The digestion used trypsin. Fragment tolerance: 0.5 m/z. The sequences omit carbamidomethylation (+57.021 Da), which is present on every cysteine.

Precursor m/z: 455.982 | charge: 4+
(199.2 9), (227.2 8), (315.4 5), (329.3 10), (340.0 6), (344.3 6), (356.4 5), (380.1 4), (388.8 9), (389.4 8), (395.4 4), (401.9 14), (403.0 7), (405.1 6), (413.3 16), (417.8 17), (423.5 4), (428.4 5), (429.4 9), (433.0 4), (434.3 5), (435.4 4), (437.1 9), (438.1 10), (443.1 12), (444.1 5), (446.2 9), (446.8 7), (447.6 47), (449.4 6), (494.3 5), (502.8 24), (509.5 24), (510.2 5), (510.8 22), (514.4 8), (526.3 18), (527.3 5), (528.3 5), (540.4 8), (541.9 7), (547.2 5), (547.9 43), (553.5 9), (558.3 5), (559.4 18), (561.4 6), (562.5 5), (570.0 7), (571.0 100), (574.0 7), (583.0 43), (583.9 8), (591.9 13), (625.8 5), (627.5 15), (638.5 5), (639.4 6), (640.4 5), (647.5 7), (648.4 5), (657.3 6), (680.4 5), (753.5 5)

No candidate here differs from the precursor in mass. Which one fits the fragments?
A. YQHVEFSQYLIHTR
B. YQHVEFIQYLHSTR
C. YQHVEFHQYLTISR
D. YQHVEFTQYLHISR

A, i.e. YQHVEFSQYLIHTR. Compare the matched b and y ions: 20 for A, 12 for B, 13 for C and 13 for D.

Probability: 99%
Fragment ions: b5²⁺ at 329.3, y6²⁺ at 401.9, y3 at 413.3, b3 at 429.4, b7²⁺ at 446.2, y8²⁺ at 509.5, y4 at 526.3, y4 iso1 at 527.3, y13³⁺ at 553.5, y9²⁺ at 583.0, b9²⁺ at 591.9, y10²⁺ at 647.5, b5 at 657.3